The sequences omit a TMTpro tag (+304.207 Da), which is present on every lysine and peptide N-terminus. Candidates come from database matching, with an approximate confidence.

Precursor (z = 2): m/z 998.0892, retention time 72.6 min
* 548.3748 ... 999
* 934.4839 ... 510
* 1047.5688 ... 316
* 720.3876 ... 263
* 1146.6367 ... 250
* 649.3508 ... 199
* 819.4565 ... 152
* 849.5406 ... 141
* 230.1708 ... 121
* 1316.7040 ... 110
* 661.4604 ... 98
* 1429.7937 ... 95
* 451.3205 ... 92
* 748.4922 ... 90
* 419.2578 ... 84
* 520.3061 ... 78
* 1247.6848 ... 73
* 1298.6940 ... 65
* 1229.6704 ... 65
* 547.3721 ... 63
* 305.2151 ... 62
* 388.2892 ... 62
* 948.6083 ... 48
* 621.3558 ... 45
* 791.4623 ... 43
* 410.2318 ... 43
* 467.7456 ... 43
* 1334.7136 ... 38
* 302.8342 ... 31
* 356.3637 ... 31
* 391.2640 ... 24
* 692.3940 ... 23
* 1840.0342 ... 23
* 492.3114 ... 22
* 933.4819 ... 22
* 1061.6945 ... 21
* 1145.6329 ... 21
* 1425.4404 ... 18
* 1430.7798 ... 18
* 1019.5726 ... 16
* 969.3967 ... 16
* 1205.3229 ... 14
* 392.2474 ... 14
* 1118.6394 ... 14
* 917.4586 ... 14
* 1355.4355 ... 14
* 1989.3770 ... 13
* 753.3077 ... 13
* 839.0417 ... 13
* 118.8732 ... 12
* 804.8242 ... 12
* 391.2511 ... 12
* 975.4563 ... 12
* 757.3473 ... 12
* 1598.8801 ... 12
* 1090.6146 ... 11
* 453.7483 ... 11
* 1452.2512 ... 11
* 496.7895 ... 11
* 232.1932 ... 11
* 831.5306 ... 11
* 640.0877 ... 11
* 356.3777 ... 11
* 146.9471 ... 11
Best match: NTEAVDLVTSLPK
ID confidence: very strong
Mods: only the fixed ones
Chemical formula: C76[13C]14H153N17[15N]4O28
Calculated monoisotopic mass: 1994.1545 Da
Precursor mass error: +4.7 ppm
Matched intensity: 83%
Backbone bonds with an ion: 12 of 12
Species: Mus musculus
Order taken from the database: none
What each peak is: {"y(2)": 548.3748, "b(6)": 934.4839, "b(7)": 1047.5688, "b(4)": 720.3876, "b(8)": 1146.6367, "b(3)": 649.3508, "b(5)": 819.4565, "y(5)": 849.5406, "b(10)-H2O": 1316.7040, "y(3)": 661.4604, "b(11)-H2O": 1429.7937, "y(1)": 451.3205, "y(4)": 748.4922, "b(1)": 419.2578, "b(2)": 520.3061, "b(9)": 1247.6848, "b(9)-H2O": 1229.6704, "intact tag": 305.2151, "y(6)": 948.6083, "a(3)": 621.3558, "a(5)": 791.4623, "b(10)": 1334.7136, "a(1)": 391.2640, "a(4)": 692.3940, "a(2)": 492.3114, "y(7)": 1061.6945, "b(11)-NH3": 1430.7798, "a(7)": 1019.5726, "a(8)": 1118.6394, "b(6)-NH3": 917.4586, "y(5)-H2O": 831.5306}

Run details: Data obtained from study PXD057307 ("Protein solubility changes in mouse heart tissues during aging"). This sample is of Mus musculus origin. Experimental condition: material: heart tissue; fraction: 40. Proteins were cut into peptides with trypsin. The spectra come from Q Exactive HF, and fragmentation was by HCD.